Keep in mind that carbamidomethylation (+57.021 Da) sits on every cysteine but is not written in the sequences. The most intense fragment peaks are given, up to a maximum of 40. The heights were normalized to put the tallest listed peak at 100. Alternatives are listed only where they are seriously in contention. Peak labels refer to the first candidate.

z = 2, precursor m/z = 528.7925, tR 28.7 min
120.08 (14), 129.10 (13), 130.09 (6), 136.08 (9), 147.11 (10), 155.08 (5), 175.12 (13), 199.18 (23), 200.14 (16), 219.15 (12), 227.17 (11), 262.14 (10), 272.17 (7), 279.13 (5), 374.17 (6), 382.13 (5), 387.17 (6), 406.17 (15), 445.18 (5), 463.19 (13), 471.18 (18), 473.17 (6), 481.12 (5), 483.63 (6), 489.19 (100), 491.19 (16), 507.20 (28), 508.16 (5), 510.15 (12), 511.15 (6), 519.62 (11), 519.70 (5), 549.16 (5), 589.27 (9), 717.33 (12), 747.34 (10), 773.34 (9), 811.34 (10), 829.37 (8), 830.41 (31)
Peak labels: 175.12 y1, 199.18 a2, 227.17 b2, 589.27 y5, 717.33 y6, 830.41 y7
Rank 1: IILQNDNAR
Conf.: near certain, 99%
Elemental formula: C44H77N15O15 | Theoretical neutral mass: 1055.5724 Da | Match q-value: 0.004 | Protein match: Keratin, type I cytoskeletal 27 (Krt27, Q9Z320) | Residues: 149-157 | Order not shown by the fragments: N5-A8

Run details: Sample from Mus musculus. Sample conditions: strain: C57BL/6J; material: quadriceps muscle; extract: multiplexed kinase inhibitor bead enrichment. Digestion: trypsin. Acquisition: HCD on Q Exactive HF.